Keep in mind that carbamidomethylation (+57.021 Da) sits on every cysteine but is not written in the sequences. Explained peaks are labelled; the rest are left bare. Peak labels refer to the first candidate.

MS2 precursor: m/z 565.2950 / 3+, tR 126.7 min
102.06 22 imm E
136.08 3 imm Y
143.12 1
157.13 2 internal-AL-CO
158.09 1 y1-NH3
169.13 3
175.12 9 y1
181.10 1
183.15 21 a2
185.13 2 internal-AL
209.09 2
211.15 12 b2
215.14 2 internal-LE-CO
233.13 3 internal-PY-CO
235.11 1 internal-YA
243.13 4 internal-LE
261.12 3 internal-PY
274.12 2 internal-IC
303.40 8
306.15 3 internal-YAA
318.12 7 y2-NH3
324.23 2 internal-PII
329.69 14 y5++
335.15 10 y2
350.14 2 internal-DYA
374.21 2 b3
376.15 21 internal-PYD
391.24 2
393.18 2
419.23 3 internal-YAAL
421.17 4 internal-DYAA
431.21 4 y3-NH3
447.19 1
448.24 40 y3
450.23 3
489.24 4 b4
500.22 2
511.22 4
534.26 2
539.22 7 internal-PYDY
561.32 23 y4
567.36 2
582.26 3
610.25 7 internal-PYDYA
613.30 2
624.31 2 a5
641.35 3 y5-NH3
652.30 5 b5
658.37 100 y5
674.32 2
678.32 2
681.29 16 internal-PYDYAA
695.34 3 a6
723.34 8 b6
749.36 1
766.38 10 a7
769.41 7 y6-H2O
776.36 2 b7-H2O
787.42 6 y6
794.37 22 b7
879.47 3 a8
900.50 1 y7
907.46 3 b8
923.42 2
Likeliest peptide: LPYDYAALEPIICR, probability 99%
Mods: only the fixed ones
Monoisotopic mass: 1692.8545 Da
Mass error: +5.1 ppm
Intensity explained: 90%
Bond coverage: 12 of 13
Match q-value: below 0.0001
From protein: Superoxide dismutase [Mn], mitochondrial (Sod2, Q00637)
Location: 24-37
Species: Drosophila melanogaster
Observed mass: 1692.863 Da
Order not fixed by the main ion series: L1-P2

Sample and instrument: Material from Drosophila melanogaster was analysed. Proteolytic enzyme: trypsin. Which fragmentation method? HCD.